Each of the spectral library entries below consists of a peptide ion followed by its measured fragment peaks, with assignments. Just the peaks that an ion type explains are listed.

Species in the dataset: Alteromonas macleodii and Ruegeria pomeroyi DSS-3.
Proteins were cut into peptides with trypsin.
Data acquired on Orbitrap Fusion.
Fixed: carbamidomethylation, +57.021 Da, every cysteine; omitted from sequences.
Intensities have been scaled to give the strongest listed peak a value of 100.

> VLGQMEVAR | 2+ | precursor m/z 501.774
158.092 4 y1-NH3
175.119 20 y1
185.165 58 a2
186.087 9 internal-GQ
213.160 18 b2
246.156 8 y2
261.090 4 internal-ME
299.171 4 internal-LGQ
345.224 10 y3
360.158 3 internal-MEV
474.267 11 y4
605.307 26 y5
716.341 3 y6-NH3
733.366 8 y6
790.387 100 y7
903.471 16 y8
Confidence: secure, 99%